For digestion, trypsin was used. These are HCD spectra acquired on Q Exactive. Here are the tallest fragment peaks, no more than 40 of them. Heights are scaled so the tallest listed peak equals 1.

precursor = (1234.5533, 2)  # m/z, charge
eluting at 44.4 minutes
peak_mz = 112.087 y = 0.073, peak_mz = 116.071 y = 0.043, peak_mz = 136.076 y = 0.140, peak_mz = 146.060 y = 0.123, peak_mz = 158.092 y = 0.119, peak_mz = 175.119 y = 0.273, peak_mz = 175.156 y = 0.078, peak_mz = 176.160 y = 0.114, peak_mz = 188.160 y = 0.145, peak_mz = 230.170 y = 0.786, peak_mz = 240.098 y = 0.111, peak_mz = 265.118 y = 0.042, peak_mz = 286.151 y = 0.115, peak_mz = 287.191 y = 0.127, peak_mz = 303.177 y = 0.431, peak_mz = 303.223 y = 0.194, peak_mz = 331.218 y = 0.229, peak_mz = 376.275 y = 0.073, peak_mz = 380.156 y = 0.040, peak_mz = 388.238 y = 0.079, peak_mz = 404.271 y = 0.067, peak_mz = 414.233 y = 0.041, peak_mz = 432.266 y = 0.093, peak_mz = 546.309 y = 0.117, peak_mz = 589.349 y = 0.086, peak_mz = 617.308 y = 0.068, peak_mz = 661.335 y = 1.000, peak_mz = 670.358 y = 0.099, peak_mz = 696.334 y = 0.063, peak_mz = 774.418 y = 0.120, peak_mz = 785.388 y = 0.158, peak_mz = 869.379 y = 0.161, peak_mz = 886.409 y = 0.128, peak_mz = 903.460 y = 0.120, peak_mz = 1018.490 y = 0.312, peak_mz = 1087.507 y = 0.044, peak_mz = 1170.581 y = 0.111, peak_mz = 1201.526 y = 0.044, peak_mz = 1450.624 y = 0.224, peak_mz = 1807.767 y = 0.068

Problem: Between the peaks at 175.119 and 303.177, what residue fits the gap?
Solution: Here the gap is 128.058, a match for glutamine (Q) with its residue mass of 128.059.

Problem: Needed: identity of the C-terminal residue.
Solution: That is arginine (R).

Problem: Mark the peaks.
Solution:
* 175.119 = y1
* 303.177 = y2
* 696.334 = y5
* 886.409 = y6
* 1450.624 = y11
* 1807.767 = y14
* 331.218 = b1
* 432.266 = b2
* 546.309 = b3
* 661.335 = b4
* 774.418 = b5
* 903.460 = b6
* 1018.490 = b7
* 158.092 = y1-NH3
* 286.151 = y2-NH3
* 869.379 = y6-NH3
* 1087.507 = b8-H2O
* 303.223 = a1
* 404.271 = a2
* 265.118 = internal TY
* 112.087 = immonium R-NH3
* 136.076 = immonium Y
* 230.170 = intact tag

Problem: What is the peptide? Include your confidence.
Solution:
1. (tmt)-TTNDLEDSYGQEW(kyn)TYEQR | probable

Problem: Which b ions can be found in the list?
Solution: b1, b2, b3, b4, b5, b6 and b7.